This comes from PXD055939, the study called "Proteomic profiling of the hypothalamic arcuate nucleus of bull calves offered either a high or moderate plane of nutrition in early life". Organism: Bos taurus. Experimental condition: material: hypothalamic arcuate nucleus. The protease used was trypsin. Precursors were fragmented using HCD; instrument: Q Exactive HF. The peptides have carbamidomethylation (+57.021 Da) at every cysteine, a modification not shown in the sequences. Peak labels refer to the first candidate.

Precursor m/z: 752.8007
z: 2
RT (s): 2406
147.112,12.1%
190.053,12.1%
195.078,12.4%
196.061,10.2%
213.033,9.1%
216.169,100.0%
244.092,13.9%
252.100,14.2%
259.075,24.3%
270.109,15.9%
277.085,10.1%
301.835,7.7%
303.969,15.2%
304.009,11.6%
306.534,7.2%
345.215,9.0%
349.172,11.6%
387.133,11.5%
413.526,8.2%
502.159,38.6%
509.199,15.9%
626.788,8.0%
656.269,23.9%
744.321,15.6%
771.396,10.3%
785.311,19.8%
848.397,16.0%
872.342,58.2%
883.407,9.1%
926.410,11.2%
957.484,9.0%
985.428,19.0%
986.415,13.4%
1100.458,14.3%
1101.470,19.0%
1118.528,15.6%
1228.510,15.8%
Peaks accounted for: 147.112 y1, 349.172 y3, 509.199 y4, 656.269 y5, 785.311 y6, 872.342 y7, 985.428 y8, 1100.458 y9, 1228.510 y10, 277.085 b2, 259.075 b2-H2O, 387.133 b3-H2O, 502.159 b4-H2O, 244.092 internal-QD, 1101.470 y9 isotope
Best candidate: EM[+15.9949]QDLSEFCSDK (secure)
Modified residues: oxidation on M2; Elemental formula: C60H93N15O26S2